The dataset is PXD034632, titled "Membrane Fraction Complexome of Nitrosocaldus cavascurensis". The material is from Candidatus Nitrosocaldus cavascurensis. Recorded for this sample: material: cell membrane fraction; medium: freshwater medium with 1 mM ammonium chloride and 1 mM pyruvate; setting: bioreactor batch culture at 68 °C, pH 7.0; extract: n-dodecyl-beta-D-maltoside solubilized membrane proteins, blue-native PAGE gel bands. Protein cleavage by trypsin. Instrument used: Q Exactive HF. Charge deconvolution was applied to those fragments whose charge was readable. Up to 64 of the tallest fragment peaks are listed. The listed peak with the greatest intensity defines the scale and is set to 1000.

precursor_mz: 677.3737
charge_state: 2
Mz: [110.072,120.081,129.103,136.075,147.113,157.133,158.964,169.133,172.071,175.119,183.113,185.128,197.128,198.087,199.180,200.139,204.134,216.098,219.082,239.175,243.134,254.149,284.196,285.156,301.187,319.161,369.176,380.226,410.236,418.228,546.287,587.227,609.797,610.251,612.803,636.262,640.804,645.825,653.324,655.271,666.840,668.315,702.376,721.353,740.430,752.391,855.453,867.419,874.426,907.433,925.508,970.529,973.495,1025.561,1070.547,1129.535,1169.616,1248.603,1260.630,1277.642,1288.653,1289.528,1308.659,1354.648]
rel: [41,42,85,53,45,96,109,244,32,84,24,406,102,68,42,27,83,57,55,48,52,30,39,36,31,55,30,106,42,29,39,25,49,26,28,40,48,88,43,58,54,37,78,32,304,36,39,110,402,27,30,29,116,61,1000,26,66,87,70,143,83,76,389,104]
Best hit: LAVPVGDGVQVDGK
Confidence: secure, 99%
Mods: none
Molecular formula: C59H100N16O20
Calculated mass: 1352.7300 Da
Precursor error: +2.1 ppm
Intensity explained: 49%
Protein: Putative Copper resistance D domain protein (NCAV_1576, A0A2K5ASY5)
Location: 881-894
Protein's organism: Candidatus Nitrosocaldus
Measured neutral mass: 1352.733 Da
Termini: one end was not made by the enzyme
Order not fixed by the main ion series: L1-A2, G6-D7, G8-V9
Peak labels: y1 +K = 147.113 | y2 +G = 204.134 | y3 +D = 319.161 | y4 +V = 418.228 | y5 +Q = 546.287 | y7 +GV = 702.376 | y9 +GD = 874.426 | y10 +V = 973.495 | y11 +P = 1070.547 | y12 +V = 1169.616 | b2 +LA = 185.128 | b3 +V = 284.196 | y1-H2O = 129.103 | a2 = 157.133 | int. VP-CO = 169.133 | int. VP = 197.128 | int. PVG = 254.149 | int. GVQ = 285.156 | int. PVGD = 369.176